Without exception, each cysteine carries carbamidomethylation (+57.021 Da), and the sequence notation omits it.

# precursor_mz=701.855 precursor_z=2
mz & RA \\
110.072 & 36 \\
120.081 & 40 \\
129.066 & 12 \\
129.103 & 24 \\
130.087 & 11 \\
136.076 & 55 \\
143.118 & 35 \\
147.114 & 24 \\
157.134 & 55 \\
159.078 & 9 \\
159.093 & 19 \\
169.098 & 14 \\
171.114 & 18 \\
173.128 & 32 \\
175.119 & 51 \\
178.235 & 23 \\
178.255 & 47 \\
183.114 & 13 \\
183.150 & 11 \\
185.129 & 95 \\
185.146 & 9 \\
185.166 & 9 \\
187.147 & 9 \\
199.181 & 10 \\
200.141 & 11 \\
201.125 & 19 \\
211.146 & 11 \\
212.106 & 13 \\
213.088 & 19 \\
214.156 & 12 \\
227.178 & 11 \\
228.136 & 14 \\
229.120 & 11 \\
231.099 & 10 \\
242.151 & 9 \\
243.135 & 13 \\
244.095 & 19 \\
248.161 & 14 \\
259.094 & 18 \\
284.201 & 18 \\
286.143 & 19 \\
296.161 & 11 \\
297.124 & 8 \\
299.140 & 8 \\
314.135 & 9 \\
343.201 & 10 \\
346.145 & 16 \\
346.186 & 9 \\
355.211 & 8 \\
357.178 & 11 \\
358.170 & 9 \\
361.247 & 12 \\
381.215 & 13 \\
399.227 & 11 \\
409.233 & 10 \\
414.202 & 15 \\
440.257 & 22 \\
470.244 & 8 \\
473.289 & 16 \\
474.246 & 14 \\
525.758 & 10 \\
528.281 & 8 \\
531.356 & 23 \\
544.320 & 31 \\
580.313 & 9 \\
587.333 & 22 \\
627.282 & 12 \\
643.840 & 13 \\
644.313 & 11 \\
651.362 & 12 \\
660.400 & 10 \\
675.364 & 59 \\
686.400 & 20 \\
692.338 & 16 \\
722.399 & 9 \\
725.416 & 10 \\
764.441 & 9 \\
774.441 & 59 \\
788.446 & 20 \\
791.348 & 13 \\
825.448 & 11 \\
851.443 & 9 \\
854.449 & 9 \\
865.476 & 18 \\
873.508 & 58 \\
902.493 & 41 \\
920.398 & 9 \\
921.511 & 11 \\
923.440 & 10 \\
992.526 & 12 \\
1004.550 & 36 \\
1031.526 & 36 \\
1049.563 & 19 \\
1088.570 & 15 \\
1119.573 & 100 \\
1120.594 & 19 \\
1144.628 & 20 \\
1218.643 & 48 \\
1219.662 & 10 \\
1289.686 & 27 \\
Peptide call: EELENIMAGLQR - 99%
Modified residues: none
Molecular formula: C58H99N17O21S
Backbone bonds with an ion: 8 of 11
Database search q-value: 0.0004
Assigned peaks: 175.119 y1, 231.099 a2, 259.094 b2, 473.289 y4, 544.320 y5, 675.364 y6, 788.446 y7, 902.493 y8, 1031.526 y9, 1144.628 y10
Probably co-isolated: IAVDMVNEGLITK (2+), giving 147.114 y1, 185.129 b2, 248.161 y2, 284.201 b3, 361.247 y3, 399.227 b4, 531.356 y5, 660.400 y6, 774.441 y7, 873.508 y8, 1004.550 y9, 1119.573 y10, 1218.643 y11, 1289.686 y12

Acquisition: organism=Moorella thermoacetica ATCC 39073. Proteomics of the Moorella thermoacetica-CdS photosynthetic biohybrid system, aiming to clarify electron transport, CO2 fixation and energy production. Recorded for this sample: strain: ATCC 39073. Digested with trypsin. The spectra come from Orbitrap Fusion Lumos, and fragmentation was by HCD.